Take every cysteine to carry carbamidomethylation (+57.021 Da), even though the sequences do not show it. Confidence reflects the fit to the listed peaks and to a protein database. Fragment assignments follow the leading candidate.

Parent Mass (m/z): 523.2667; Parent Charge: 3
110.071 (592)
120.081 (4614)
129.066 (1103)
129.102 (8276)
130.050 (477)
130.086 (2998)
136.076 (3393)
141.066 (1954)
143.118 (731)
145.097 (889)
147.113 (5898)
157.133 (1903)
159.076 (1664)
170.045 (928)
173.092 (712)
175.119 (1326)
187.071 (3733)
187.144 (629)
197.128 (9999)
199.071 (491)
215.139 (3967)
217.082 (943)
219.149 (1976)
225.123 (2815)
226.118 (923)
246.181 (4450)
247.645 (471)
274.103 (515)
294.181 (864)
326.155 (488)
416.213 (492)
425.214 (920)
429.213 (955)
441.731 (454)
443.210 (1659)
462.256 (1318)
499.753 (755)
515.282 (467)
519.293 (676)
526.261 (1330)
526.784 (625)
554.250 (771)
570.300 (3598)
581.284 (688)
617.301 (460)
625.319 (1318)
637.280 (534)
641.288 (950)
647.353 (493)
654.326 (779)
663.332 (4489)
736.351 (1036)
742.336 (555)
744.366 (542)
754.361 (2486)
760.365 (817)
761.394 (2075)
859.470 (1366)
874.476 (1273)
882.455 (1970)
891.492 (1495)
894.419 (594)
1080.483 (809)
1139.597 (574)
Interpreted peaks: 147.113 = y1, 246.181 = y2, 462.256 = y4, 625.319 = y5, 754.361 = y6, 882.455 = y7, 441.731 = y7²⁺, 526.784 = y9²⁺, 1139.597 = y10, 570.300 = y10²⁺, 663.332 = y12²⁺, 129.102 = y1-H2O, 130.086 = y1-NH3, 736.351 = y6-H2O, 654.326 = y12-H2O²⁺, 225.123 = b2-H2O, 215.139 = a2, 274.103 = internal GES, 136.076 = imm Y
Sequence: ELGESGLKEYSEVK
Posterior probability: 99%
Other possibilities: none
Modifications: none
Calculated monoisotopic mass: 1566.7777 Da
Error: +0.4 ppm

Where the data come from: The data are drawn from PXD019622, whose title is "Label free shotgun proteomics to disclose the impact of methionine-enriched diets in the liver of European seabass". The sample originates from Dicentrarchus labrax. The sample: material: liver; time: 85 days of feeding. The proteins were cleaved with trypsin. Run on Q Exactive.